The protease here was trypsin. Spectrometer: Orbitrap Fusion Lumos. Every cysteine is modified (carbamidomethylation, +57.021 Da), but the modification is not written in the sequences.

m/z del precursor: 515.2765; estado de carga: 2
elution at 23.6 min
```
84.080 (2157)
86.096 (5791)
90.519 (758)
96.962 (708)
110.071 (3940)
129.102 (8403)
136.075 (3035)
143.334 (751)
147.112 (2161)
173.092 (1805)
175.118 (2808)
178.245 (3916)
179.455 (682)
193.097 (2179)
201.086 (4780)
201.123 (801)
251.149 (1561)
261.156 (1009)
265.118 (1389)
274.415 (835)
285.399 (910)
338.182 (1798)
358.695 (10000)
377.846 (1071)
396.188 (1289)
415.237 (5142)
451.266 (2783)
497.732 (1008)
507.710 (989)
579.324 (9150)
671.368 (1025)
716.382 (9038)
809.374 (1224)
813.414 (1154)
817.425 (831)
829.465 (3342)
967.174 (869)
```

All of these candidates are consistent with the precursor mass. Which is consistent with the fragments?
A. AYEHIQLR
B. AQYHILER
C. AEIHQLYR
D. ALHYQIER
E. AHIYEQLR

Choice C (AEIHQLYR).

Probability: 99%
Interpreted peaks: 86.096 = imm L/I, 110.071 = imm H, 136.075 = imm Y, 173.092 = a2, 175.118 = y1, 201.086 = b2, 251.149 = int IH, 338.182 = y2, 358.695 = y5++, 415.237 = y6++, 451.266 = y3, 579.324 = y4, 716.382 = y5, 829.465 = y6